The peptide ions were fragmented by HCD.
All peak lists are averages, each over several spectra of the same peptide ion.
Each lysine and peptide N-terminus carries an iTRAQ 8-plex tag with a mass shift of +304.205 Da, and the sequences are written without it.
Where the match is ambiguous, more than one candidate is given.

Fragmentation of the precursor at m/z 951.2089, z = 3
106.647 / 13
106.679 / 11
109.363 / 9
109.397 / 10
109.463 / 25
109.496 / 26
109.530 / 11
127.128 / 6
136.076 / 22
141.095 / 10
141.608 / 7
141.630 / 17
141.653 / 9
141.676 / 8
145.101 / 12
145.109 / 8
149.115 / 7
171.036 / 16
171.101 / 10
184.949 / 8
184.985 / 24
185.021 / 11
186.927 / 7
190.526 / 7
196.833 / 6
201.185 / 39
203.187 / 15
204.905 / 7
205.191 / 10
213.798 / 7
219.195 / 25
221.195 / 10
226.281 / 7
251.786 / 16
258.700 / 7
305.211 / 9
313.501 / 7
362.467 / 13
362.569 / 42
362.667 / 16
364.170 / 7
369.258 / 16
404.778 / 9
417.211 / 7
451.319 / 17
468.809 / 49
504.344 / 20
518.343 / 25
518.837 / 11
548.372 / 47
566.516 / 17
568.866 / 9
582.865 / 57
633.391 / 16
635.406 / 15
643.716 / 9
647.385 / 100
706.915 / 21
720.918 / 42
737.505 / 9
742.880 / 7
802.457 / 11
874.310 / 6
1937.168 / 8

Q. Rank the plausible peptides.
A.
* KAQVEEFYVITWNSPK, 99%

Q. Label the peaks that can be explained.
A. 647.385: b6²⁺, 582.865: b5²⁺, 468.809: b3²⁺, 548.372: y2, 720.918: b7²⁺, 518.343: b4²⁺, 136.076: immonium Y, 451.319: y1, 369.258: b1²⁺, 635.406: y3, 518.837: b4²⁺+i, 802.457: b8²⁺, 737.505: b1, 404.778: b2²⁺, 305.211: cleaved tag

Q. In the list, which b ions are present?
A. b1, b2, b3, b4, b5, b6, b7 and b8.